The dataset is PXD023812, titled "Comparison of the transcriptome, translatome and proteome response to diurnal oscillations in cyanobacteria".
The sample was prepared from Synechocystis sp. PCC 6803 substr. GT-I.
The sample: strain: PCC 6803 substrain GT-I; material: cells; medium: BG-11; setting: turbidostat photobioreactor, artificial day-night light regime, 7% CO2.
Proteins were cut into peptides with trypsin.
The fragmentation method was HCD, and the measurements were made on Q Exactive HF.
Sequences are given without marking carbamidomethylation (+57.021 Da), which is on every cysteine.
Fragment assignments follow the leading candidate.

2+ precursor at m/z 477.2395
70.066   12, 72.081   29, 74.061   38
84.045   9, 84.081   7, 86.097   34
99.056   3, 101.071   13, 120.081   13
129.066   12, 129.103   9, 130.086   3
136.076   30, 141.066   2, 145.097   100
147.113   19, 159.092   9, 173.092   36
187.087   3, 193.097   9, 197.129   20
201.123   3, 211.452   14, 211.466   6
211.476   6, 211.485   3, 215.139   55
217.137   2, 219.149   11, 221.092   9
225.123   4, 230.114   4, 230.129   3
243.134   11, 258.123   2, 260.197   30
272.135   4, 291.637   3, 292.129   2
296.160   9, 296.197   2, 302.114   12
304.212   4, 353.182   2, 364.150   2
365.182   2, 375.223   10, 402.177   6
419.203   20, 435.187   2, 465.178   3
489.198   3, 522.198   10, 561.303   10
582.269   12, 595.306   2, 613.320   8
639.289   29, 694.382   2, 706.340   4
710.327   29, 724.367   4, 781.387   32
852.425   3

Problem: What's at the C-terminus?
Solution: Lysine, symbol K.

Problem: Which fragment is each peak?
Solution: 74.061 is a1 | 84.081 is immonium K-NH3 | 86.097 is immonium L/I | 101.071 is AG-CO internal | 129.066 is AG internal | 129.103 is y1-H2O | 130.086 is y1-NH3 | 136.076 is immonium Y | 145.097 is a2 | 147.113 is y1 | 159.092 is immonium W | 173.092 is b2 | 193.097 is GY-CO internal | 221.092 is GY internal | 230.114 is b3 | 260.197 is y2 | 292.129 is AGY internal | 302.114 is WD internal | 375.223 is y3 | 465.178 is YWD internal | 522.198 is GYWD internal | 561.303 is y4 | 724.367 is y5 | 781.387 is y6 | 852.425 is y7

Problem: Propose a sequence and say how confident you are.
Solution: TAGYWDLK
Conf.: very strong